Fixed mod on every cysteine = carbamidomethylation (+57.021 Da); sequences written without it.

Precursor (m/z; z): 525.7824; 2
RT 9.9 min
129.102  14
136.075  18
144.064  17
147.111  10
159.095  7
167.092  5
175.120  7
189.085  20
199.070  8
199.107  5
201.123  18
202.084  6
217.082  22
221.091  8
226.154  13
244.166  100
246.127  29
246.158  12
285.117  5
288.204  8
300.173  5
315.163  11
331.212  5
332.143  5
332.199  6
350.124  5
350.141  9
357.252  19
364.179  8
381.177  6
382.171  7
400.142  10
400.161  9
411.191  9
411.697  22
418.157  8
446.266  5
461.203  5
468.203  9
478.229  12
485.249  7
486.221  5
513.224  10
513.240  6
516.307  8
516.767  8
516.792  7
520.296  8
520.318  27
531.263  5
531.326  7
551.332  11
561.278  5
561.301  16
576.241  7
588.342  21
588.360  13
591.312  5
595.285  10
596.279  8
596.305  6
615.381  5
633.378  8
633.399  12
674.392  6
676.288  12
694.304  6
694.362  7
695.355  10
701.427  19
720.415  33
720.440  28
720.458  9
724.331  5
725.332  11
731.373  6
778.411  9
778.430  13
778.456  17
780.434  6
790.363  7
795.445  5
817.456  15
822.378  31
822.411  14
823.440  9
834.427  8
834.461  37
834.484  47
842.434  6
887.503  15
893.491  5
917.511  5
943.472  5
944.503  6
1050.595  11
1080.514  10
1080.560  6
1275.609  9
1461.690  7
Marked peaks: 129.102 -> y1-H2O, 136.075 -> immonium Y, 147.111 -> y1, 189.085 -> a2, 199.070 -> b2-H2O, 217.082 -> b2, 226.154 -> y2-H2O, 244.166 -> y2, 357.252 -> y3, 400.142 -> b4-H2O, 418.157 -> b4, 478.229 -> internal NSIY, 513.224 -> b5-H2O, 516.767 -> p-H2O 2+, 520.318 -> y4, 633.399 -> y5, 676.288 -> b6-H2O, 694.304 -> b6, 720.440 -> y6, 790.363 -> b7-NH3, 817.456 -> y7-NH3, 834.461 -> y7, 917.511 -> y8-H2O
Proposed sequence: DTNSIYIPK [99%]
PTMs: none
Mass error: +10.4 ppm
Backbone bonds with an ion: 7 of 8
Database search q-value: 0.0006
Measured neutral mass: 1049.550 Da
Order taken from the database: D1-T2

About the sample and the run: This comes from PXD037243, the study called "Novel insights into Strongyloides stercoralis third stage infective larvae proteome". The sample was prepared from Strongyloides stercoralis. Sample conditions: material: infective third-stage larvae (iL3); time: 3 days agar plate culture; extract: RapiGest SF in TEAB lysate, tryptic digest. Proteins were digested with trypsin. Mass spectrometer: TripleTOF 5600.